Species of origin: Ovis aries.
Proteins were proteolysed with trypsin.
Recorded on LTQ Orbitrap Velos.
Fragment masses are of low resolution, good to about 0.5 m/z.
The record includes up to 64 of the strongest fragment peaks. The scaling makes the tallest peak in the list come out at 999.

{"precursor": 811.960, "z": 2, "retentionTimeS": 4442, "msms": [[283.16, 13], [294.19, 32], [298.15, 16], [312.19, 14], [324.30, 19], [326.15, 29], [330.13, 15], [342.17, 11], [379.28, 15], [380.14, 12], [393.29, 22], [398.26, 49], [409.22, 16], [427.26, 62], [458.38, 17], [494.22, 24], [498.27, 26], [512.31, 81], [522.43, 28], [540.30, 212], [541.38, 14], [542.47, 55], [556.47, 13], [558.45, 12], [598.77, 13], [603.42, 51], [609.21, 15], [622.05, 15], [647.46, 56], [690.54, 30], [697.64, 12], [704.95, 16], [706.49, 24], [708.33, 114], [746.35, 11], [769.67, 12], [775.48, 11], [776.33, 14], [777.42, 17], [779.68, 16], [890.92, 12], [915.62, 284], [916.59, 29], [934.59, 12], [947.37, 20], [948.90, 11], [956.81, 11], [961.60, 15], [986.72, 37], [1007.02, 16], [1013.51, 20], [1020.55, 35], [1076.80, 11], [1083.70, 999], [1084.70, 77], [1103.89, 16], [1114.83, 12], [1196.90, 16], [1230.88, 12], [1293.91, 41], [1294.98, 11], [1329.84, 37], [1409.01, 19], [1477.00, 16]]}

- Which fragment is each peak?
  y2 294.19 | y3 393.29 | y5 603.42 | y8 915.62 | y9 986.72 | y10 1083.70 | y10 2+ 542.47 | y12 1293.91 | y12 2+ 647.46 | b4 427.26 | b5 540.30 | b7 708.33 | b10 1020.55 | b13 1329.84 | b5-H2O 522.43 | b7-H2O 690.54 | a5 512.31 | b5 iso1 541.38 | y8 iso1 916.59 | y10 iso1 1084.70 | y12 iso1 1294.98

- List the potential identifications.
  LTDPLPAPSQPIVFK - 99%

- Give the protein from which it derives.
  Uncharacterized protein (LOC101119629, A0AC11C5U8), residues 90 to 104.

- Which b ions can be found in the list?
  b4, b5, b7, b10 and b13.

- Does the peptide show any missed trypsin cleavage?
  No missed cleavages.

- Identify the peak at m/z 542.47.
  m/z 542.47 is labelled y10 2+, which refers to the last 10 residues (PAPSQPIVFK), charge 2+.